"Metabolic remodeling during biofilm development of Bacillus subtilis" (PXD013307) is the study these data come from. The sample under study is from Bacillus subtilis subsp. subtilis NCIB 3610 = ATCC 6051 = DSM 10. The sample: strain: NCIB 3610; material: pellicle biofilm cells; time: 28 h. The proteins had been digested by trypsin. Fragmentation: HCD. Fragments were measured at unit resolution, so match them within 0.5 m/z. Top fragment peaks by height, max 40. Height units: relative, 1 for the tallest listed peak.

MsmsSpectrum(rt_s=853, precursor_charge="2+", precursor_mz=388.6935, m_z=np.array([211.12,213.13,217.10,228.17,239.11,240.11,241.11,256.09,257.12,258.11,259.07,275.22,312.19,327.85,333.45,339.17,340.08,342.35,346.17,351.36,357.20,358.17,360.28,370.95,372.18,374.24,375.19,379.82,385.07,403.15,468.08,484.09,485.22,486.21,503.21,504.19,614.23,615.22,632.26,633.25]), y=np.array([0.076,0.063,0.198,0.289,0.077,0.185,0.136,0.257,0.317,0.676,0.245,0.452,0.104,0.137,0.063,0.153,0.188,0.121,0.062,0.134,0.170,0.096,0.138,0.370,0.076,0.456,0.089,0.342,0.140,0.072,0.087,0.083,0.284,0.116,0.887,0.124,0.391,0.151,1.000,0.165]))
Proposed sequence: GSEEVQK
Posterior probability: 99%
Mods: none | Elemental formula: C31H53N9O14 | Theoretical neutral mass: 775.3712 Da | Precursor error: +1.6 ppm | Backbone bonds with an ion: 5 of 6 | From protein: Isocitrate dehydrogenase [NADP] (icd, P39126) | Taxon: Bacillus subtilis | Precursor neutral mass: 775.372 Da
Peak labels: b3-H2O 256.09, y2-H2O 257.12, y2 275.22, y3-NH3 357.20, y6++ 360.28, y3 374.24, y3 isotope 375.19, p-H2O++ 379.82, b4-H2O 385.07, b4 403.15, b5-H2O 484.09, y4 503.21, y4 isotope 504.19, y5 632.26, y5 isotope 633.25